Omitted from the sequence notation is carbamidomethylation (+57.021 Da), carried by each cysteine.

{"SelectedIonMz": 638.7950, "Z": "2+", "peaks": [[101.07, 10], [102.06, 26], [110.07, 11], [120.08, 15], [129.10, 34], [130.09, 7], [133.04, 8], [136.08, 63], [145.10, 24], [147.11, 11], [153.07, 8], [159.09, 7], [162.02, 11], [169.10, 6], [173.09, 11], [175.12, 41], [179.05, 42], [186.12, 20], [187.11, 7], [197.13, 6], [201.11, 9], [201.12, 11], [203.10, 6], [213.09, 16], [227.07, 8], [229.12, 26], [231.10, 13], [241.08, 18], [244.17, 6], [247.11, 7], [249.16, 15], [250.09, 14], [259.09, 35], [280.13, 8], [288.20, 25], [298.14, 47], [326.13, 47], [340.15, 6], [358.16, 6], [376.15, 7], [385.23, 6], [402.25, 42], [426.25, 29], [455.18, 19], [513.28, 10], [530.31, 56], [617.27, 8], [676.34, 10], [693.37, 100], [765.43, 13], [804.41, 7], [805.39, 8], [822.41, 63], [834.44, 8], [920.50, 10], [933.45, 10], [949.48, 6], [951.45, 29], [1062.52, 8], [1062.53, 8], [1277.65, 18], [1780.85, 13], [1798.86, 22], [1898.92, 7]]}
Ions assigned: 101.07 imm(Q) | 102.06 imm(E) | 136.08 imm(Y) | 175.12 y1 | 201.12 VE-CO internal | 227.07 b2 | 229.12 VE internal | 231.10 EE-CO internal | 241.08 EE-H2O internal | 259.09 EE internal | 288.20 y2 | 298.14 a3 | 326.13 b3 | 340.15 VEE-H2O internal | 358.16 VEE internal | 402.25 y3 | 455.18 b4 | 513.28 y4-NH3 | 530.31 y4 | 676.34 y5-NH3 | 693.37 y5 | 804.41 y6-H2O | 822.41 y6 | 933.45 y7-H2O | 951.45 y7
Rank 1: [Gln->pyro-Glu]-QDVEEYQNLR 99%
Mods: cyclisation to pyroglutamate on the N-terminus
Formula: C54H81N15O21
Calculated monoisotopic mass: 1275.5731 Da
Precursor error: +1.8 ppm
Backbone bonds with an ion: 8 of 9
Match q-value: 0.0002
From protein: Trehalose-6-phosphate synthase (SMACR_06043, A0A8S8ZHB7)
Residues: 327-336

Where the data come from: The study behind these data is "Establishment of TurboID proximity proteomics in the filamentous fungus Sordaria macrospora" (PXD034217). The material is from Sordaria macrospora. Recorded for this sample: material: mycelium; medium: Sordaria Westergaard's medium with 50 nM biotin and 40 mg/L arginine; time: 4 days growth; treatment: biotin boost 10 µM, 30 min; extract: biotin affinity purification (Strep-Tactin). The protease here was trypsin. These spectra were measured on Q Exactive HF. Multiply charged fragments may be listed at their singly charged m/z, since the data were charge-deconvoluted.